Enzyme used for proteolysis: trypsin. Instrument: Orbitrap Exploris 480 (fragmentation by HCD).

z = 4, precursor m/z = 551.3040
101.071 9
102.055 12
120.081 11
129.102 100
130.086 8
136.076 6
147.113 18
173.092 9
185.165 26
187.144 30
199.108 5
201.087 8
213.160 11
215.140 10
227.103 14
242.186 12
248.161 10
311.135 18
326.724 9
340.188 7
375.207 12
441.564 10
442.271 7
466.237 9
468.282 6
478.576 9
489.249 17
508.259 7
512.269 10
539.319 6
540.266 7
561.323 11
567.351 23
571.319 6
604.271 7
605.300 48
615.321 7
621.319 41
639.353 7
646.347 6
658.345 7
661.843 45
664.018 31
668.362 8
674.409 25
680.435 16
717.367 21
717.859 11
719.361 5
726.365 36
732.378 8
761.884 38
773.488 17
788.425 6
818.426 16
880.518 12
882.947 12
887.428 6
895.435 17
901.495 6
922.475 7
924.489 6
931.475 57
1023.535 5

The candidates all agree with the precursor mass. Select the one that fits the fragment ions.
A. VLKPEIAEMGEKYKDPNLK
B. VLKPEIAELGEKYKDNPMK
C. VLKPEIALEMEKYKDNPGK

B, peptide VLKPEIAELGEKYKDNPMK.

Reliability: secure
Identified fragments: 147.113 -> y1, 375.207 -> y3, 489.249 -> y4, 604.271 -> y5, 732.378 -> y6, 895.435 -> y7, 1023.535 -> y8, 512.269 -> y8++, 605.300 -> y10++, 661.843 -> y11++, 441.564 -> y11+++, 726.365 -> y12++, 761.884 -> y13++, 508.259 -> y13+++, 818.426 -> y14++, 882.947 -> y15++, 931.475 -> y16++, 621.319 -> y16+++, 466.237 -> y16++++, 664.018 -> y17+++, 213.160 -> b2, 567.351 -> b5, 680.435 -> b6, 880.518 -> b8, 129.102 -> y1-H2O, 130.086 -> y1-NH3, 717.367 -> y12-H2O++, 922.475 -> y16-H2O++, 185.165 -> a2, 173.092 -> internal-AE-CO, 199.108 -> internal-PE-CO, 201.087 -> internal-AE, 227.103 -> internal-PE, 242.186 -> internal-LK, 340.188 -> internal-PEI, 468.282 -> internal-LKPE, 540.266 -> internal-PEIAE, 102.055 -> immonium E, 136.076 -> immonium Y